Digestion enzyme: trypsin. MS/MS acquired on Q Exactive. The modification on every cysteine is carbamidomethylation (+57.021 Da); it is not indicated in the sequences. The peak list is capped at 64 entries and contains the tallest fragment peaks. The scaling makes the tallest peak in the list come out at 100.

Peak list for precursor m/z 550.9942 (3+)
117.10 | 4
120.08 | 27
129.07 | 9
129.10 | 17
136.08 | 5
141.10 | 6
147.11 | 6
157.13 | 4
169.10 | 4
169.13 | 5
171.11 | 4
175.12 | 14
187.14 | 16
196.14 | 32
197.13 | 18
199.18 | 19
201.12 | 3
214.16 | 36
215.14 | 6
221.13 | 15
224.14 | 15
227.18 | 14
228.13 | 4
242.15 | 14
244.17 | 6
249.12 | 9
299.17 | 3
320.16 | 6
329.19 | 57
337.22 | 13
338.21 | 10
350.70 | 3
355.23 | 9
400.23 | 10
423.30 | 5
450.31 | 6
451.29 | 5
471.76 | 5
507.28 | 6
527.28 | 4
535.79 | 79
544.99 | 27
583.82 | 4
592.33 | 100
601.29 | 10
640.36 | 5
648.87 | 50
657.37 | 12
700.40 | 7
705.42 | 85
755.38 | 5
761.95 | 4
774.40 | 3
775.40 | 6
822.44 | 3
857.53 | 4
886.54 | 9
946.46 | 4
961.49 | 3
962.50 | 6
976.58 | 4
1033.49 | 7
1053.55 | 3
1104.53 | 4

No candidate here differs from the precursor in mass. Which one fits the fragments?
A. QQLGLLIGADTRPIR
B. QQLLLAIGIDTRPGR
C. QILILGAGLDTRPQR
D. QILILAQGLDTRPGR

Choose C, QILILGAGLDTRPQR. Per candidate, the matched b and y ions number 2 for A, 3 for B, 13 for C and 9 for D.

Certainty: 0.99
Fragment annotation: {"int. GA": 129.07, "int. LG": 171.11, "y1": 175.12, "int. IL-28": 199.18, "a2": 214.16, "b2-18": 224.14, "int. IL": 227.18, "b2": 242.15, "int. LGAG": 299.17, "y5(2+)": 329.19, "b3-18": 337.22, "b3-17": 338.21, "b3": 355.23, "y3": 400.23, "b4-18": 450.31, "b4-17": 451.29, "y8(2+)": 471.76, "y9(2+)": 507.28, "y10-17(2+)": 527.28, "y10(2+)": 535.79, "prec-18(3+)": 544.99, "y11-17(2+)": 583.82, "y11(2+)": 592.33, "y5-17": 640.36, "y12(2+)": 648.87, "y5": 657.37, "y13(2+)": 705.42, "y6-17": 755.38, "y14(2+)": 761.95, "b10-18": 976.58, "y10-17": 1053.55}